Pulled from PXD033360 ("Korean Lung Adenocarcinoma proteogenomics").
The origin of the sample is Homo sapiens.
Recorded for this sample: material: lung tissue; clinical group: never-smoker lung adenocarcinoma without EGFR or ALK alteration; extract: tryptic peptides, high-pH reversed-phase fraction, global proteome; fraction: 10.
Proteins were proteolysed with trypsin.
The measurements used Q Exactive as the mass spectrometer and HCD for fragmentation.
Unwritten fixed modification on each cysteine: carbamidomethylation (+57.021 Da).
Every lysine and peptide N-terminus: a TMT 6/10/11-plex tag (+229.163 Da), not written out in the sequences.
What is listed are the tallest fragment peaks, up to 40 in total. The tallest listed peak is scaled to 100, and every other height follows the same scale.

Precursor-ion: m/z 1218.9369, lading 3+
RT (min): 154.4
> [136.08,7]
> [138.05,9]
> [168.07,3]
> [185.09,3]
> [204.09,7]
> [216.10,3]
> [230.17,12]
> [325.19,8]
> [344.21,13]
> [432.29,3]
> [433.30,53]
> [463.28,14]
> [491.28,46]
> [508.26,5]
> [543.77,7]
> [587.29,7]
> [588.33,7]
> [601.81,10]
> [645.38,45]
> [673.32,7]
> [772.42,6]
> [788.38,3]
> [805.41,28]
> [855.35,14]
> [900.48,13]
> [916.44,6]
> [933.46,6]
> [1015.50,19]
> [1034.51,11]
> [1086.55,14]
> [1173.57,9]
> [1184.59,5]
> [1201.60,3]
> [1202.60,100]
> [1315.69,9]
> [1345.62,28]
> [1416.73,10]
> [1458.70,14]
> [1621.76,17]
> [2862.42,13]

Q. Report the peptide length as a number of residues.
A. Its length is 30 residues.

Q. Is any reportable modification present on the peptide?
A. No, there is none to report.

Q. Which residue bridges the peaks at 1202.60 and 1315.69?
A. Measured gap 113.09 versus residue mass 113.08: a match to leucine or isoleucine (L/I).

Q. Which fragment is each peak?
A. y2 +GK 433.30 | y4 +PD 645.38 | y5 +C 805.41 | y6 +Q 933.46 | y7 +T 1034.51 | y9 +PA 1202.60 | y9++ 601.81 | y10 +L 1315.69 | y11 +T 1416.73 | b1 +N 344.21 | b2 +F 491.28 | b3 +P 588.33 | b5 +PS 772.42 | b6 +Q 900.48 | b7 +D 1015.50 | b8 +A 1086.55 | b9 +S 1173.57 | b11 +GD 1345.62 | b12 +L 1458.70 | b13 +Y 1621.76 | y5-NH3 788.38 | y6-NH3 916.44 | y9-H2O 1184.59 | a2 463.28 | PS internal 185.09 | SQ internal 216.10 | imm. Y 136.08 | tag ion 230.17

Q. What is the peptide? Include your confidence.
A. NFPPSQDASGDLYTTSSQLTLPATQCPDGK [0.99]

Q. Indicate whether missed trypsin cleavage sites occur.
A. Zero missed sites.

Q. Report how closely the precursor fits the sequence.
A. With a calculated m/z of 1218.9381, the error comes to -1.0 ppm.